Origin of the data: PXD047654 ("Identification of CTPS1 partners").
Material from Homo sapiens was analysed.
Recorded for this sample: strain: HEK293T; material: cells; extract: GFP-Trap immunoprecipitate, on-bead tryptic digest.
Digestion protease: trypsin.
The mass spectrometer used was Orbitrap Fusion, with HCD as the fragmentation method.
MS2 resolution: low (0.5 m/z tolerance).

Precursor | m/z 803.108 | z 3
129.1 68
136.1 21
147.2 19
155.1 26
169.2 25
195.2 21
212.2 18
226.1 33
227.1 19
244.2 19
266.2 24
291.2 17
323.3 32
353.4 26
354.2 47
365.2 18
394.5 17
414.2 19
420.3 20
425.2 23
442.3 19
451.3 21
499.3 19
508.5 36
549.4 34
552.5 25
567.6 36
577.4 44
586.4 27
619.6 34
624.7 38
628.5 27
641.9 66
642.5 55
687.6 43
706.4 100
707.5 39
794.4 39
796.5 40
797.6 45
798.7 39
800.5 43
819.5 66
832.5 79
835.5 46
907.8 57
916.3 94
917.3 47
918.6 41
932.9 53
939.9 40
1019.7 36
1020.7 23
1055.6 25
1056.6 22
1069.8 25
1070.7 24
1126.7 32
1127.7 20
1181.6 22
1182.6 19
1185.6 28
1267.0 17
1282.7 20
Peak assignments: y1-H2O at 129.1, imm(Y) at 136.1, y1 at 147.2, y3 at 291.2, b5 at 577.4, y6 at 619.6, y12^2+ at 624.7, y7 at 706.4, y7 iso1 at 707.5, y8 at 819.5, y18^2+ at 916.3, y9 at 918.6, y10 at 1019.7, y10 iso1 at 1020.7
Peptide: YKDGIPVSVAETQTVISSIKGSK
Probability correct: 0.90
PTMs: none
Formula: C106H179N27O36
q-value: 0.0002
Protein match: Zinc finger protein 106 (ZNF106, Q9H2Y7)
Protein's organism: Homo sapiens
Neutral mass: 2406.302 Da
Stretches of unproven order: Y1-I5, P6-E11, T12-Q13, S18-K20, G21-S22